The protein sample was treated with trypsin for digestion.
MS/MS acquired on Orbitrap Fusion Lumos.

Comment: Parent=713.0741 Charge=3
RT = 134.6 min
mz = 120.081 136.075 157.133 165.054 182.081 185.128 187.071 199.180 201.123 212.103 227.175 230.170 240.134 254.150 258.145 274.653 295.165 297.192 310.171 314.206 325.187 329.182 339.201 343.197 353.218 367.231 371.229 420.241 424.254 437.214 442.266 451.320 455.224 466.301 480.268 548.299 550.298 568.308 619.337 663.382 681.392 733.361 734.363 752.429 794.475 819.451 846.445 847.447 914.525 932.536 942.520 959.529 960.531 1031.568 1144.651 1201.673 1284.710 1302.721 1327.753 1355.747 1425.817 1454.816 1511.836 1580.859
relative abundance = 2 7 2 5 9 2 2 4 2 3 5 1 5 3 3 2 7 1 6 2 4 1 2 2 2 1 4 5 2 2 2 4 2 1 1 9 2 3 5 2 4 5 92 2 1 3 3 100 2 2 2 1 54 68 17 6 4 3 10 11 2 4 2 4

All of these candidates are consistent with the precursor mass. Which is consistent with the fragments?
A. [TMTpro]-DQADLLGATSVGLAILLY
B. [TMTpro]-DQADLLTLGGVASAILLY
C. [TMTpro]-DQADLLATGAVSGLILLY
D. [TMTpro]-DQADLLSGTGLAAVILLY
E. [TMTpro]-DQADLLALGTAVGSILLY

Option E: [TMTpro]-DQADLLALGTAVGSILLY.

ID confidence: near certain
Fragment ions:
immonium Y: 136.075
LA-28 internal: 157.133
y1: 182.081
LA internal: 185.128
AD internal: 187.071
LL-28 internal: 199.180
SI internal: 201.123
LL internal: 227.175
GSI-18 internal: 240.134
GSI internal: 258.145
y2: 295.165
SIL internal: 314.206
GTAV internal: 329.182
ALGT internal: 343.197
GSIL internal: 371.229
b1: 420.241
b2: 548.299
b3: 619.337
b4: 734.363
a5: 819.451
b5: 847.447
a6: 932.536
b6-18: 942.520
b6: 960.531
b7: 1031.568
b8: 1144.651
b9: 1201.673
b10-18: 1284.710
b10: 1302.721
b11-18: 1355.747
b12-18: 1454.816
b13-18: 1511.836